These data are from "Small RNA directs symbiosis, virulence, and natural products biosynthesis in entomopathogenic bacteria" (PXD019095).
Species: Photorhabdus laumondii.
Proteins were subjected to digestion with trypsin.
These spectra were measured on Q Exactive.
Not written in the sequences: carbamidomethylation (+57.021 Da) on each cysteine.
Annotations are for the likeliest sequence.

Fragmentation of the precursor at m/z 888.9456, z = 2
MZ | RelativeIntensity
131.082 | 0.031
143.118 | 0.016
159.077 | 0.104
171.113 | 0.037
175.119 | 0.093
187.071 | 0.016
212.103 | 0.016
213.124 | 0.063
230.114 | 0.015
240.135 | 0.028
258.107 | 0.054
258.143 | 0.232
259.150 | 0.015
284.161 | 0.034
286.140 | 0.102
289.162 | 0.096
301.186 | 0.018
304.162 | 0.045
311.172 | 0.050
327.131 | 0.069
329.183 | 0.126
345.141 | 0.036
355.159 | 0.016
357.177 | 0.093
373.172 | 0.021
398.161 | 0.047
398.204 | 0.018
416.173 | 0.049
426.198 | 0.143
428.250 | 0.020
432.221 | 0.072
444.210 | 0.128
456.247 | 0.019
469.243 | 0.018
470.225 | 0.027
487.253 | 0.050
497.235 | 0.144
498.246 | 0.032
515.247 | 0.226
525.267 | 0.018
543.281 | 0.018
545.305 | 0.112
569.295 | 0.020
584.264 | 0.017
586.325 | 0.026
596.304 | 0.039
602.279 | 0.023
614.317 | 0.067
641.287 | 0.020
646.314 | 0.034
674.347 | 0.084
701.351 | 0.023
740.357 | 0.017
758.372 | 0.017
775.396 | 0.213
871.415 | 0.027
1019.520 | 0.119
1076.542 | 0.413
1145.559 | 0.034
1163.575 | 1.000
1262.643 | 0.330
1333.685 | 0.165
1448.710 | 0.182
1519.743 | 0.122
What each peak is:
  131.08 a2+
  143.12 int AV-CO
  159.08 b2+
  171.11 int AV
  175.12 y1+
  187.07 int AD
  230.11 int QE-CO
  240.14 b3-H2O+
  258.11 int QE
  258.14 b3+
  259.15 b3+ 13C
  286.14 int VAD
  301.19 a4+
  304.16 y2+
  311.17 b4-H2O+
  329.18 b4+
  357.18 int AVAD
  373.17 int DAVS
  426.20 b5-H2O+
  432.22 y3+
  444.21 b5+
  487.25 a6+
  497.24 b6-H2O+
  498.25 b6-H2O+ 13C
  515.25 b6+
  545.31 y4+
  586.33 a7+
  596.30 b7-H2O+
  614.32 b7+
  674.35 y5+
  701.35 b8+
  740.36 b9-H2O+
  758.37 b9+
  775.40 y6+
  1019.52 y8+
  1076.54 y9+
  1145.56 y10-H2O+
  1163.58 y10+
  1262.64 y11+
  1333.69 y12+
  1448.71 y13+
  1519.74 y14+
Call: SAVADAVSGMLTELQER
Estimated confidence: 99%
Mods: none
Formula: C73H125N21O28S
Error: +2.4 ppm
Explained intensity: 87%
Backbone bonds with an ion: 14 of 16
Protein match: Tryptophan--tRNA ligase (trpS, Q7NA61)
Observed mass: 1775.877 Da
Order taken from the database: S1-A2, M10-L11